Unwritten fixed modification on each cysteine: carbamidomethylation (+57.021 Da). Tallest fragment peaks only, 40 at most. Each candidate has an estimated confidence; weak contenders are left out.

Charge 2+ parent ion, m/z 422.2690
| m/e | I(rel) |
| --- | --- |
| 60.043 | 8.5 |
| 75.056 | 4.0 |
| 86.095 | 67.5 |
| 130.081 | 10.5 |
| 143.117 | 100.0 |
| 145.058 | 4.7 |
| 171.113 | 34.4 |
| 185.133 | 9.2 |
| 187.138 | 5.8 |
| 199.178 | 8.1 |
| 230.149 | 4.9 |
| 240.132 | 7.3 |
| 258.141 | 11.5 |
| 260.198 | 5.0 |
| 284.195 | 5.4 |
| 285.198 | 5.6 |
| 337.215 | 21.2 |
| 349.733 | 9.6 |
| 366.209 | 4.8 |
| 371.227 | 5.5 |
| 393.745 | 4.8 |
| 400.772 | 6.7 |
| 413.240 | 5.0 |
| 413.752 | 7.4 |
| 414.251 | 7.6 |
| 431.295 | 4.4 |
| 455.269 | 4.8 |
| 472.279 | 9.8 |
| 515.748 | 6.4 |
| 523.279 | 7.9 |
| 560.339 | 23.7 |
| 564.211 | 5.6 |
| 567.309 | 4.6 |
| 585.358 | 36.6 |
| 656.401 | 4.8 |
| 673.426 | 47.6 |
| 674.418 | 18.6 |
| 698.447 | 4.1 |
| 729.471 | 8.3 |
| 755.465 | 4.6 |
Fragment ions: 431.295 is y3, 560.339 is y4, 673.426 is y5, 337.215 is y5++, 171.113 is b2, 284.195 is b3, 413.240 is b4, 656.401 is y5-NH3, 143.117 is a2, 413.752 is precursor-NH3++, 371.227 is internal LEK, 86.095 is immonium L/I, 414.251 is precursor-NH3++ 13C
Interpretation: GILEKIK[+43.0058]
Estimated confidence: 0.50
Next best: GILEK[+43.0058]IK 0.40

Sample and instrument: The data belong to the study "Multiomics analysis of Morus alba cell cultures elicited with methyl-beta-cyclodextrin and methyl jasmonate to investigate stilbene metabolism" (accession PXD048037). Origin (species): Morus alba. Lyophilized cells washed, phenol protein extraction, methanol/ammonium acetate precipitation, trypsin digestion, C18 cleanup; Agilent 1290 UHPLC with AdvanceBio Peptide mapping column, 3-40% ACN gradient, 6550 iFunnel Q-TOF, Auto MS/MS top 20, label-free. Experimental condition: material: suspension culture cells; extract: total protein, phenol extraction, tryptic digest. The proteins underwent trypsin digestion. The peptide ions were fragmented by CID; the mass spectrometer was 6550 iFunnel Q-TOF LC/MS.